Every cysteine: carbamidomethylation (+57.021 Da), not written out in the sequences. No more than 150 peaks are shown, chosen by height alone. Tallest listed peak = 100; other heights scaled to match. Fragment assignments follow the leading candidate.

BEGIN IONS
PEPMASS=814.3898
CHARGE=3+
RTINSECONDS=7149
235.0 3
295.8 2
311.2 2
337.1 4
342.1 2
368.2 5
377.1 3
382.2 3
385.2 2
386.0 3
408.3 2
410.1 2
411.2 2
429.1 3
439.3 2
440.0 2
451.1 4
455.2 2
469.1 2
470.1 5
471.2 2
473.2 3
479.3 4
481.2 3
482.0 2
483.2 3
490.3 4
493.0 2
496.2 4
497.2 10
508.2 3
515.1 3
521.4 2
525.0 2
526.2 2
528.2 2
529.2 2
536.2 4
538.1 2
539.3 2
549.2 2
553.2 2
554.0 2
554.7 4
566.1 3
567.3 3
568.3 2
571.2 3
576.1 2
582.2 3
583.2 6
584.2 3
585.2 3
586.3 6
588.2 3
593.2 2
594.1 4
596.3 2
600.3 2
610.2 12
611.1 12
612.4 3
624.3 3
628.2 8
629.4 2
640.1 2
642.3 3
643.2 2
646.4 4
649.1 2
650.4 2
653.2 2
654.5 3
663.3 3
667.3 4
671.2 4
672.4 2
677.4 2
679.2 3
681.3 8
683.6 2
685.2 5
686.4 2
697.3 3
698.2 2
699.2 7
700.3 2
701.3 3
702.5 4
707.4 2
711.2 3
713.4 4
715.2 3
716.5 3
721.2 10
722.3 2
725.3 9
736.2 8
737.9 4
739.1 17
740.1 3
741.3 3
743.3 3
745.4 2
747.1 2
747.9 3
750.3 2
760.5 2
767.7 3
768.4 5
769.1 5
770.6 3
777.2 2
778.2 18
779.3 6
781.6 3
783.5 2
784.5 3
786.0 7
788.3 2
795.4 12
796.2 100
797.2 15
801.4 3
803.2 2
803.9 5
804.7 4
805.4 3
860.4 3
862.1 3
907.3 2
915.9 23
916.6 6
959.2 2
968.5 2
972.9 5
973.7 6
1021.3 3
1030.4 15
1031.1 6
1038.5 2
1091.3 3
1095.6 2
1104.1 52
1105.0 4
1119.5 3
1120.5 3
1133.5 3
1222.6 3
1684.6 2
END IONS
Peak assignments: b2 at 235.0 | b3 at 382.2 | y4 at 490.3 | b4 at 497.2 | y10 2+ at 610.2 | b13-NH3 2+ at 725.3 | y16 2+ at 915.9 | y18 2+ at 1030.4 | b9 at 1038.5 | y19 2+ at 1104.1 | b11 at 1222.6
Putative IDs:
- SFFDNPQMALAKDNEQDMIVK (0.99)
Monoisotopic mass: 2440.1403 Da; Mass error: +3.0 ppm; Intensity explained: 19%; Cleavages seen: 7 of 20; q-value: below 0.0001

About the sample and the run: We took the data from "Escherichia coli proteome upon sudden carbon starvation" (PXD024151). The sample was obtained from Escherichia coli. The study compares the proteome of Escherichia coli in exponential growth in LB with cells that were suddenly shifted to carbon-free M9 salts for 4 hours. Each condition has two biological replicates, analysed label-free. Experimental condition: material: cells. Protein cleavage by trypsin. The fragmentation method was CID, and the measurements were made on LTQ Orbitrap Elite. Fragment m/z values are accurate only to about 0.5.